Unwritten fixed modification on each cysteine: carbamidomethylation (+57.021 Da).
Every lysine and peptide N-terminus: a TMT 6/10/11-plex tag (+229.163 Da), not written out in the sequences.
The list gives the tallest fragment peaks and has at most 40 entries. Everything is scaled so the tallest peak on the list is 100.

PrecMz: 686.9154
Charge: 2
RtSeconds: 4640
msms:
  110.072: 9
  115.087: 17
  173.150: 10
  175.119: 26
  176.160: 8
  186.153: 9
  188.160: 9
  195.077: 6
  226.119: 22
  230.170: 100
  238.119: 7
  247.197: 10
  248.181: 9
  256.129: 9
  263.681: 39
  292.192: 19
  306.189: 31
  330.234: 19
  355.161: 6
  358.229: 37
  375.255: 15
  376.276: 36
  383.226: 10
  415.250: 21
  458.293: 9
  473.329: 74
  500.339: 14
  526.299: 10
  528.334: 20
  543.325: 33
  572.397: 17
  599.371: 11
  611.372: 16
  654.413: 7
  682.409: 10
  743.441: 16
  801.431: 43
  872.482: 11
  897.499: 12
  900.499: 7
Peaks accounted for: y1 = 376.276, y2 = 473.329, y3 = 572.397, b1 = 358.229, b2 = 415.250, b3 = 528.334, b4 = 599.371, b6 = 801.431, b7 = 900.499, a1 = 330.234, a3 = 500.339, cleaved tag = 230.170
Peptide: QGLASDVPK (99%)
PTMs: only the fixed ones | Elemental formula: C55[13C]8H107N13[15N]2O18 | Error: +2.5 ppm | Cleavages seen: 7 of 8 | Organism: Emiliania huxleyi | Measured neutral mass: 1371.816 Da

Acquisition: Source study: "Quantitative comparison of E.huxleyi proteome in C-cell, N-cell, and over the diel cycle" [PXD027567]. The sample originates from Emiliania huxleyi. Proteolysis: trypsin. For these measurements the instrument was Q Exactive HF and fragmentation was done by HCD.